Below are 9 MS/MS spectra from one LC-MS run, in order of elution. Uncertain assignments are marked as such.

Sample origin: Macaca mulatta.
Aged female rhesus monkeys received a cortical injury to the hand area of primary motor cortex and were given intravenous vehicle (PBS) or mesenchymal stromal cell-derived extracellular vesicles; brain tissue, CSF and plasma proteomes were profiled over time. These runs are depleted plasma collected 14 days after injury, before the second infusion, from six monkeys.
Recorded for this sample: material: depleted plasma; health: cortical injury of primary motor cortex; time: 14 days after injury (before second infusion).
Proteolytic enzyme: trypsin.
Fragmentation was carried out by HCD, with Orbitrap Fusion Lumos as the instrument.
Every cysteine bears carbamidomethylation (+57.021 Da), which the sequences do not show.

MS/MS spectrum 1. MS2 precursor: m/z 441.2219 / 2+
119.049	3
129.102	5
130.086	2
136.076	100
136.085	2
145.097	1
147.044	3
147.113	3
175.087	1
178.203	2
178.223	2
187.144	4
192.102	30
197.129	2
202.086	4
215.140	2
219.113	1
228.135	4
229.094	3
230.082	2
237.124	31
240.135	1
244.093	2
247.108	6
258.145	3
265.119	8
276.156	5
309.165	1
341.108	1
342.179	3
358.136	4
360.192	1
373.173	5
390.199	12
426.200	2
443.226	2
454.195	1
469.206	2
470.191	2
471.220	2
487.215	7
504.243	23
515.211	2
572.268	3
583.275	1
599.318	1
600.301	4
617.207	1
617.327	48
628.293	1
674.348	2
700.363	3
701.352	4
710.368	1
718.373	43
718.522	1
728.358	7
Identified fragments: 129.102 -> y1-H2O, 130.086 -> y1-NH3, 136.076 -> immonium Y, 147.113 -> y1, 228.135 -> LN internal, 237.124 -> a2, 244.093 -> NE internal, 247.108 -> b2-H2O, 265.119 -> b2, 309.165 -> y5^2+, 358.136 -> NEN internal, 360.192 -> b3-H2O, 373.173 -> y3-NH3, 390.199 -> y3, 471.220 -> LNEN internal, 487.215 -> y4-NH3, 504.243 -> y4, 599.318 -> y5-H2O, 600.301 -> y5-NH3, 617.327 -> y5
Peptide call: TYLNENK
Confidence: 35%
Not ruled out: TYLNNEK, 20%; YTLNENK, 5%

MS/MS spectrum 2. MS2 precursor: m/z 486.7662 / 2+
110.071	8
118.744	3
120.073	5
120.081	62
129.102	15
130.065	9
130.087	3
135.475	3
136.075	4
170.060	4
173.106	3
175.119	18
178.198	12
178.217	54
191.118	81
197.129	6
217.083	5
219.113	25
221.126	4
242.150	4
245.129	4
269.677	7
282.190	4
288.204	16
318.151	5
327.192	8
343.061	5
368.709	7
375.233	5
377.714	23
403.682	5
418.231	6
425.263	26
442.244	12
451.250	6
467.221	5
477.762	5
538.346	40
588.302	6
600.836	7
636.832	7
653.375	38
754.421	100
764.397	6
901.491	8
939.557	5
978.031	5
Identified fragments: none
Peptide call: no confident match

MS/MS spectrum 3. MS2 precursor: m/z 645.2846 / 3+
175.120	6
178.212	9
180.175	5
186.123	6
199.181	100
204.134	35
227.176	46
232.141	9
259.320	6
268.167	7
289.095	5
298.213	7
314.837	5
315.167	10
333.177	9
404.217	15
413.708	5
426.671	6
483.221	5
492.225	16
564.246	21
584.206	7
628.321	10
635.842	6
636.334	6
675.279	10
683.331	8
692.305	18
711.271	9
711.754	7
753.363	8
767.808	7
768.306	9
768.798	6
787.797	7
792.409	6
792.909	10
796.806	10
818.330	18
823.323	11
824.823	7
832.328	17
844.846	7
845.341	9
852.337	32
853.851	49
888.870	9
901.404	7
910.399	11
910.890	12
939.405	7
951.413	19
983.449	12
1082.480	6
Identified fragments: none
Peptide call: no confident match

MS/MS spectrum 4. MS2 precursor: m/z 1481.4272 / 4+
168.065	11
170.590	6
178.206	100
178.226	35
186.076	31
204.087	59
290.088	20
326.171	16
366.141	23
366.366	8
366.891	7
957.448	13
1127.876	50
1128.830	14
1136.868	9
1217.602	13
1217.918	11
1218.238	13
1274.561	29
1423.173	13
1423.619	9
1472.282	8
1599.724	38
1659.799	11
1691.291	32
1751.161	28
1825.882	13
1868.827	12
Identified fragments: none
Peptide call: unidentified

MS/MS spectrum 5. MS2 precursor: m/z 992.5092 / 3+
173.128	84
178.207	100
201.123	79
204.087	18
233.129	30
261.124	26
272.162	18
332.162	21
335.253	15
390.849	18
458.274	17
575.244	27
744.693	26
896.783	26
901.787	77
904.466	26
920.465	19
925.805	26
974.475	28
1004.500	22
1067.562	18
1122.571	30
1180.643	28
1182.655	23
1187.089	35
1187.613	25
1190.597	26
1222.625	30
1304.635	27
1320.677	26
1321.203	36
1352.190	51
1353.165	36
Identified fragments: none
Peptide call: no confident match

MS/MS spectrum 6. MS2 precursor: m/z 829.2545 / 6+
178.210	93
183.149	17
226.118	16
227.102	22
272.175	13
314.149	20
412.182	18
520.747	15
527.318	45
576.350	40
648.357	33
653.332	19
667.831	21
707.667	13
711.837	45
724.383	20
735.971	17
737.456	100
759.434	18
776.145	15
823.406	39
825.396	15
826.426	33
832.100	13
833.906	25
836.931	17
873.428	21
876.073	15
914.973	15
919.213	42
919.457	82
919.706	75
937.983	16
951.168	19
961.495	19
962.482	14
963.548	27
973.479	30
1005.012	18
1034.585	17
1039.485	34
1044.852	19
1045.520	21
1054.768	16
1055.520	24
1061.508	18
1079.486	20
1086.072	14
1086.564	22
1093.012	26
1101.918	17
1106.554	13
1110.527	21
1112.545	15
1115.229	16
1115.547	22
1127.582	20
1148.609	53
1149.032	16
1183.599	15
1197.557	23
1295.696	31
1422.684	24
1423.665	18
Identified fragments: none
Peptide call: unassigned

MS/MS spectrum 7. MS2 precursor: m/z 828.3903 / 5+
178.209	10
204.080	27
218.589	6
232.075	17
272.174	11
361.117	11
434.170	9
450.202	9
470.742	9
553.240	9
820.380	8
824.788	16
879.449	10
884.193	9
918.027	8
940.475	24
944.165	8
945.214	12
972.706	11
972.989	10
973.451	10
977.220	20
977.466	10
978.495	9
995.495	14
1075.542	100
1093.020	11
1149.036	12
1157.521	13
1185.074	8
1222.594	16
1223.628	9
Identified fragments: none
Peptide call: no peptide assigned

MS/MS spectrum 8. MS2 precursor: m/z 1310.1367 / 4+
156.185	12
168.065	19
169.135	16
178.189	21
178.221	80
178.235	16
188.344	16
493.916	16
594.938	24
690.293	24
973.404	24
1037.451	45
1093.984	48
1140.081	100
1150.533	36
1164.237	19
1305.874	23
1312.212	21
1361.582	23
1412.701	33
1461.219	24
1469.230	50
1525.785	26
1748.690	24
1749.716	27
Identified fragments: none
Peptide call: none found

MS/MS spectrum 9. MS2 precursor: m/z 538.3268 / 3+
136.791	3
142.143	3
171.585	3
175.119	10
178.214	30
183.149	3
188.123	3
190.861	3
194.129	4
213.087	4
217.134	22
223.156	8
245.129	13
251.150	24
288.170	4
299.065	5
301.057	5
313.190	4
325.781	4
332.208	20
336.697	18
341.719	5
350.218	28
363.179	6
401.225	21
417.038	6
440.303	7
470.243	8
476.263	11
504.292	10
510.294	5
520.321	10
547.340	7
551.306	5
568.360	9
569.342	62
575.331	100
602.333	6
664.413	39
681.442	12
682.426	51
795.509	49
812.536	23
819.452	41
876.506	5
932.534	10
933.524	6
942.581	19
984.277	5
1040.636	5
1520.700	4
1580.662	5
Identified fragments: none
Peptide call: unknown